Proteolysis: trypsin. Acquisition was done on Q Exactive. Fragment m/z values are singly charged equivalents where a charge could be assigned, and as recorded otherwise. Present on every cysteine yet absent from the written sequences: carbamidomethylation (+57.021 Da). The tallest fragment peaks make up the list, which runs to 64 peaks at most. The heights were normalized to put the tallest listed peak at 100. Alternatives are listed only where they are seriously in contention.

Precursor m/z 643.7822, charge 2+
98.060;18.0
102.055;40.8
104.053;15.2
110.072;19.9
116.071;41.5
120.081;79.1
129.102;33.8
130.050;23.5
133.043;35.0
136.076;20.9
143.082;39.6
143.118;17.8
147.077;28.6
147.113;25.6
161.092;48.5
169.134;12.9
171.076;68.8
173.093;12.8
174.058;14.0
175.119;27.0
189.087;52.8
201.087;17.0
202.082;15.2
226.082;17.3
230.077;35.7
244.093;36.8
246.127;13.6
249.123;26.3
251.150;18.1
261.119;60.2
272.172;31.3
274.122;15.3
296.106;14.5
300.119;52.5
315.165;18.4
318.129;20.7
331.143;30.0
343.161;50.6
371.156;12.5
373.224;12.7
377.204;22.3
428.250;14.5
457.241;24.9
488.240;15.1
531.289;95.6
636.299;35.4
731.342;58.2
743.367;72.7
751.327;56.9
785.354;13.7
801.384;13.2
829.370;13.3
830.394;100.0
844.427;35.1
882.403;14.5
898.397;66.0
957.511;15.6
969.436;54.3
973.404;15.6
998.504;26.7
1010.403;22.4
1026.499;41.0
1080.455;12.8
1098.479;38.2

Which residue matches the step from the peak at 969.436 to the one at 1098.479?
Measured gap 129.043 versus residue mass 129.043: a match to glutamate (E).

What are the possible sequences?
STEAFDMQTEK (confidence 99%)

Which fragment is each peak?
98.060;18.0 [?]
102.055;40.8 [immonium E]
104.053;15.2 [immonium M]
110.072;19.9 [?]
116.071;41.5 [?]
120.081;79.1 [immonium F]
129.102;33.8 [y1-H2O]
130.050;23.5 [?]
133.043;35.0 [?]
136.076;20.9 [?]
143.082;39.6 [?]
143.118;17.8 [?]
147.077;28.6 [?]
147.113;25.6 [y1]
161.092;48.5 [a2]
169.134;12.9 [?]
171.076;68.8 [b2-H2O]
173.093;12.8 [?]
174.058;14.0 [?]
175.119;27.0 [?]
189.087;52.8 [b2]
201.087;17.0 [?]
202.082;15.2 [?]
226.082;17.3 [?]
230.077;35.7 [?]
244.093;36.8 [?]
246.127;13.6 [?]
249.123;26.3 [?]
251.150;18.1 [?]
261.119;60.2 [?]
272.172;31.3 [?]
274.122;15.3 [?]
296.106;14.5 [?]
300.119;52.5 [b3-H2O]
315.165;18.4 [?]
318.129;20.7 [b3]
331.143;30.0 [?]
343.161;50.6 [?]
371.156;12.5 [b4-H2O]
373.224;12.7 [?]
377.204;22.3 [y3]
428.250;14.5 [?]
457.241;24.9 [?]
488.240;15.1 [y4-NH3]
531.289;95.6 [?]
636.299;35.4 [y5]
731.342;58.2 [?]
743.367;72.7 [?]
751.327;56.9 [y6]
785.354;13.7 [?]
801.384;13.2 [?]
829.370;13.3 [?]
830.394;100.0 [?]
844.427;35.1 [?]
882.403;14.5 [?]
898.397;66.0 [y7]
957.511;15.6 [?]
969.436;54.3 [y8]
973.404;15.6 [?]
998.504;26.7 [?]
1010.403;22.4 [?]
1026.499;41.0 [?]
1080.455;12.8 [y9-H2O]
1098.479;38.2 [y9]

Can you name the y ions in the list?
y1, y3, y5, y6, y7, y8 and y9.

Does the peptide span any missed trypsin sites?
There are none.

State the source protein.
Uncharacterized protein (NEMVEDRAFT_v1g231809, A7RHG1), residues 123 to 133.